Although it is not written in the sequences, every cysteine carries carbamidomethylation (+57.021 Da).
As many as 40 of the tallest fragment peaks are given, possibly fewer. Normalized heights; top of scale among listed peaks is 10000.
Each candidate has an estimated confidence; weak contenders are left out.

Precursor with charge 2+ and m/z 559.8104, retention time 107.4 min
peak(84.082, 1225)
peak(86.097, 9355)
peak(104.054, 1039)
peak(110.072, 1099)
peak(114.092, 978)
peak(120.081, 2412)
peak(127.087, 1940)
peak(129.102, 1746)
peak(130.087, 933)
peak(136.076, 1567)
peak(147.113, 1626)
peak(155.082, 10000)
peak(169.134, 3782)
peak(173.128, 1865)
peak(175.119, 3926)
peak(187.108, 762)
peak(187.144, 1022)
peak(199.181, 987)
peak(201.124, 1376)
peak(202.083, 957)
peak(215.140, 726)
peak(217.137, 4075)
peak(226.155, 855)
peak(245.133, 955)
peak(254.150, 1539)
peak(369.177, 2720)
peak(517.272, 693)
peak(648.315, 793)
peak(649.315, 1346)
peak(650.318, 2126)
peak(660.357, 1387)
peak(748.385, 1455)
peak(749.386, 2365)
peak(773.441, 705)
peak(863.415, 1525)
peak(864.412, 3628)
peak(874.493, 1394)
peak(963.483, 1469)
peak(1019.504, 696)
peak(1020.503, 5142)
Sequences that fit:
* IMTLAEELAK (prob. 0.90)
Modified residues: none
Molecular formula: C49H87N11O16S
Calculated mass: 1117.6053 Da
Matched intensity: 31%
Bond coverage: 4 of 9
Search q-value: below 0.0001
From protein: Mannosyl-oligosaccharide 1,2-alpha-mannosidase mans-2 (mans-2, Q18788)
Location: 445-454
Measured neutral mass: 1117.606 Da
Stretches of unproven order: I1-M2, A5-A9
Peak labels: [(84.082, "immonium K-NH3"), (86.097, "immonium L/I"), (104.054, "immonium M"), (129.102, "y1-H2O+"), (130.087, "y1-NH3+"), (147.113, "y1+"), (201.124, "y2-NH3+"), (217.137, "a2+"), (245.133, "b2+"), (660.357, "y6+"), (773.441, "y7+"), (874.493, "y8+")]

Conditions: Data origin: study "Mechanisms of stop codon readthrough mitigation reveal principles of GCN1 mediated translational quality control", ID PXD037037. The study covers Caenorhabditis elegans and Homo sapiens. The study examines how metazoan cells clear proteins made by stop codon readthrough into the 3′UTR, involving the BAG6 chaperone complex and the ribosome collision sensor GCN1. Proteomics covers affinity pull-downs (GFP-Trap interactome and mRNA pull-down of a YFP reporter) from C. elegans and samples from human HEK293 cells. The sample was digested using trypsin. The fragmentation method was HCD, and the measurements were made on Q Exactive HF.